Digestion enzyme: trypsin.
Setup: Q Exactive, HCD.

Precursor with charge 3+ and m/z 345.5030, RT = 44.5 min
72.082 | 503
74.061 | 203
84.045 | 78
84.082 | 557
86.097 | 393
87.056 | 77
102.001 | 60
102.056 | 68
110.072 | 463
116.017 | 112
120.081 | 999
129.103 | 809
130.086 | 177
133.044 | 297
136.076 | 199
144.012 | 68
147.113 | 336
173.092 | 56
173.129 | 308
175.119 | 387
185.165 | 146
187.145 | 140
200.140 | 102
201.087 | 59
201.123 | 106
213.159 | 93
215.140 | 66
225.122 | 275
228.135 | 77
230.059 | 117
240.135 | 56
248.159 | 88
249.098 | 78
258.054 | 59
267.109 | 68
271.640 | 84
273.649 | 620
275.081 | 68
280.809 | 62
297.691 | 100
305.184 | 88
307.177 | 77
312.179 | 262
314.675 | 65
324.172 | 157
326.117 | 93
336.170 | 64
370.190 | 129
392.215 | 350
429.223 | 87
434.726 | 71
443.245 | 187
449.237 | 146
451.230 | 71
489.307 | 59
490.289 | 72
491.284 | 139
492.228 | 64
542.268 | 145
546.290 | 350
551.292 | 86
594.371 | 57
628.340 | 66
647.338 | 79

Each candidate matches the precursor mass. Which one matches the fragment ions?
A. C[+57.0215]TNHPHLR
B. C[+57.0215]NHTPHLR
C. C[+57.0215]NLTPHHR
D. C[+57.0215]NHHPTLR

C

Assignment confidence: 99%
Interpreted peaks:
| m/z | ion |
|---|---|
| 74.061 | immonium T |
| 86.097 | immonium L/I |
| 87.056 | immonium N |
| 110.072 | immonium H |
| 133.044 | a1 |
| 175.119 | y1 |
| 225.122 | y3^2 |
| 258.054 | b2-NH3 |
| 273.649 | y4^2 |
| 275.081 | b2 |
| 312.179 | y2 |
| 324.172 | y5^2 |
| 429.223 | y7-NH3^2 |
| 449.237 | y3 |
| 546.290 | y4 |
| 647.338 | y5 |
Further peaks fit a co-eluting peptide: FKEHVSGTK/3 at m/z 344.85, with y1 147.113, y2 248.159, y3 305.184, y4 392.215, y5 491.284, y6 628.340